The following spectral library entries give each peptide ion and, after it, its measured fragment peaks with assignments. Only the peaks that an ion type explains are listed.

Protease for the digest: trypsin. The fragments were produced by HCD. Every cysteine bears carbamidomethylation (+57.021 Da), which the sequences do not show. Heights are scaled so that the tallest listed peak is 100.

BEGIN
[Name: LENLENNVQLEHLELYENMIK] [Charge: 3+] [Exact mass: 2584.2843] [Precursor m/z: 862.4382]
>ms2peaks
215.139 | 100 a2
243.134 | 93 b2
260.196 | 20 y2
357.178 | 92 b3
645.326 | 21 y10++
993.982 | 25 y16++
1039.510 | 35 y8
1049.517 | 20 y17-H2O++
1058.518 | 39 y17++
1115.066 | 20 y18++
1152.618 | 30 y9
1172.081 | 25 y19++
1418.674 | 22 y11
1531.762 | 23 y12
1659.822 | 25 y13
END
ID confidence: 99%